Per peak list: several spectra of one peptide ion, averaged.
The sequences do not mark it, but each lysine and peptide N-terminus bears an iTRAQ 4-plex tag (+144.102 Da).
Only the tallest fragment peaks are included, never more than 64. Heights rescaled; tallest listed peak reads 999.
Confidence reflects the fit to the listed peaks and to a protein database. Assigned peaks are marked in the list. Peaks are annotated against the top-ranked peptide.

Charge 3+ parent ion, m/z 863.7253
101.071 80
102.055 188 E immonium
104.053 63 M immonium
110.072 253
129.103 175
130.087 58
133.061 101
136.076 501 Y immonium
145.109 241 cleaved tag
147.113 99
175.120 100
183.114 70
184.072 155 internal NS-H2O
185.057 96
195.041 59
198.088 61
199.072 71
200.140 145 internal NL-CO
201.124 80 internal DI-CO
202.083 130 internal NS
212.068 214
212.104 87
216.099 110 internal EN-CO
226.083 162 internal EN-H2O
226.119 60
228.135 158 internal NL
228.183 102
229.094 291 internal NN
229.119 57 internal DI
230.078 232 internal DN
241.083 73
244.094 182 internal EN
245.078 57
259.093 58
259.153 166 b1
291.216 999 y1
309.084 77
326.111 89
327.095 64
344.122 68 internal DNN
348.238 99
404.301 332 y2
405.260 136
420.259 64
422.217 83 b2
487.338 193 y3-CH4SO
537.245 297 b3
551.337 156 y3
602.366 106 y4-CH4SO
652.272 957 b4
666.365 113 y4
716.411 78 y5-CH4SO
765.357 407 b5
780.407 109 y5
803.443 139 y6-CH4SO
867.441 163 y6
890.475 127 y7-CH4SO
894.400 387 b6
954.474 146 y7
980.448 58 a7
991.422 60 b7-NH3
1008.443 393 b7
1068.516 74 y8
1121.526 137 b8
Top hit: NYDDIENLGDNNNSSNDM[+15.9949]LK
How sure: confident
Elemental formula: C99[13C]6H165N29[15N]2O43S
Calculated monoisotopic mass: 2588.1540 Da
Intensity explained: 78%
Cleavages seen: 16 of 19
Residues whose order the peaks leave open: G9-N12

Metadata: This one is from Plasmodium falciparum. The data were collected using HCD fragmentation.